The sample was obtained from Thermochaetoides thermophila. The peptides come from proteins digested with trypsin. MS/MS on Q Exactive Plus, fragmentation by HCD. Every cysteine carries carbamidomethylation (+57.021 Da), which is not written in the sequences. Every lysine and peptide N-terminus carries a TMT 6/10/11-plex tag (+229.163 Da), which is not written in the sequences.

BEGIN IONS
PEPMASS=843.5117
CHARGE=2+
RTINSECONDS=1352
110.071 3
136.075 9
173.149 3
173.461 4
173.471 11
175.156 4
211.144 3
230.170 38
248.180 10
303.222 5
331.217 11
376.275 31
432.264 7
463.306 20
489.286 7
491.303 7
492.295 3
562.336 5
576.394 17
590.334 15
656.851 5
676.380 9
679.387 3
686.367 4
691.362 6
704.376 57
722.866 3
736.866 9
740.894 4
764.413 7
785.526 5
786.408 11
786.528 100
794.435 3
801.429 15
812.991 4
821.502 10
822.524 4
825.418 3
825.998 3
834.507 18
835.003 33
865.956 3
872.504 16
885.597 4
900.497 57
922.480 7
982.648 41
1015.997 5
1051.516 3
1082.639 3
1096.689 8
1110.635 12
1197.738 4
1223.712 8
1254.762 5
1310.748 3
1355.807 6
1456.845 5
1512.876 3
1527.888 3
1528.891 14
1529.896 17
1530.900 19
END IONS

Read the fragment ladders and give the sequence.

For the precursor at m/z 843.5117 in charge state 2+, the neutral mass is 1685.009 Da.

The y ions, taken from the C-terminus, build up from water plus a proton (19.018):
y1 376.275: +357.257 = K(+229.16)
y2 463.306: +87.031 = S
y3 576.394: +113.088 = L/I
y5 786.528: +210.134 = a gap consistent with L/I + P
y6 885.597: +99.069 = V
y7 982.648: +97.051 = P
y8 1096.689: +114.041 = N
y9 1197.738: +101.049 = T
y10 1254.762: +57.024 = G
y11 1355.807: +101.045 = T
Going from the last y ion to the whole peptide (MH+): 330.21 = T with the terminal +229.16

b ladder as read from the N-terminus, with a proton (1.007) as the base:
b1 331.217: +330.210 = T with the terminal +229.16
b2 432.264: +101.047 = T
b3 489.286: +57.022 = G
b4 590.334: +101.048 = T
b5 704.376: +114.042 = N
b6 801.429: +97.053 = P
b7 900.497: +99.068 = V
b9 1110.635: +210.138 = a gap consistent with L/I + P
b10 1223.712: +113.077 = L/I
b11 1310.748: +87.036 = S
Last b ion to whole peptide (MH+, less water): 357.26 = K(+229.16)

Sequence with mass gaps: TTGTNPV[gap 210.138]LSK. Each L may be isoleucine.

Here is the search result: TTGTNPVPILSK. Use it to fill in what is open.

PI accounts for the 210.138 gap (calc. 210.137).
Its calculated mass is 1685.013 Da, and the precursor gives 1685.009.

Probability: 0.99
Labelled peaks:
int PI 211.144
tag ion 230.170
a(1) 303.222
b(1) 331.217
y(1) 376.275
b(2) 432.264
y(2) 463.306
b(3) 489.286
a(4) 562.336
y(3) 576.394
b(4) 590.334
a(5) 676.380
b(5)-H2O 686.367
b(5) 704.376
y(5) 786.528
b(6) 801.429
parent-H2O^2 834.507
parent-NH3^2 835.003
a(7) 872.504
y(6) 885.597
b(7) 900.497
y(7) 982.648
a(9) 1082.639
y(8) 1096.689
b(9) 1110.635
y(9) 1197.738
b(10) 1223.712
y(10) 1254.762
b(11) 1310.748
y(11) 1355.807